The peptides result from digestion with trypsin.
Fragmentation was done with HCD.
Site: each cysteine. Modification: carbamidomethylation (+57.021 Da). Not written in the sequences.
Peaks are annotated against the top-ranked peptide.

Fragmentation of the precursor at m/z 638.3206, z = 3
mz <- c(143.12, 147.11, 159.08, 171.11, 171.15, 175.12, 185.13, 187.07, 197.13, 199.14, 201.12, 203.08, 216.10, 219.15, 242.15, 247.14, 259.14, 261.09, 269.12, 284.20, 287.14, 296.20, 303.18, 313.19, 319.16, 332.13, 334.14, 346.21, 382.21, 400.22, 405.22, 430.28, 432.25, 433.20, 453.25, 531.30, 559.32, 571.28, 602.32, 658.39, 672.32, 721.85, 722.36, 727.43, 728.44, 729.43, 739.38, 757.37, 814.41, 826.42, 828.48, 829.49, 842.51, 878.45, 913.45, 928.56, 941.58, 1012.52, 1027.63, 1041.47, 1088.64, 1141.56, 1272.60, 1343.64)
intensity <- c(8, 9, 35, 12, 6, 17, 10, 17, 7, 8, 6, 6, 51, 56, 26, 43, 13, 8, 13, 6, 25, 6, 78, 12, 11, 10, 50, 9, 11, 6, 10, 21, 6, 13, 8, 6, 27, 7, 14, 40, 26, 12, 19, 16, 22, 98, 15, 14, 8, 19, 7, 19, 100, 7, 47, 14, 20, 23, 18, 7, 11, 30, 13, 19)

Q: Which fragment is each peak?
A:
175.12	y1+ +R
303.18	y2+ +Q
602.32	y5+ +ALD
739.38	y6+ +H
826.42	y7+ +S
913.45	y8+ +S
1012.52	y9+ +V
1141.56	y10+ +E
571.28	y10++
1272.60	y11+ +M
1343.64	y12+ +A
672.32	y12++
721.85	y13++ +V
757.37	y14++ +A
159.08	b2+ +SA
216.10	b3+ +G
287.14	b4+ +A
400.22	b5+ +L
722.36	y6-NH3+
269.12	b4-H2O+
382.21	b5-H2O+
453.25	b6-H2O+
259.14	a4+
242.15	internal-GAL
284.20	internal-LAV
313.19	internal-AGAL
332.13	internal-AME

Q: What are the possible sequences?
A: SAGALAVAMEVSSHALDQR - very high
Likely interfering peptide: GEFVLAVEGVVR, 2+, precursor 637.86. Ions: b2+ 187.07, b3+ 334.14, y4+ 430.28, y5+ 559.32, y6+ 658.39, y7+ 729.43, y8+ 842.51, y9+ 941.58, y10+ 1088.64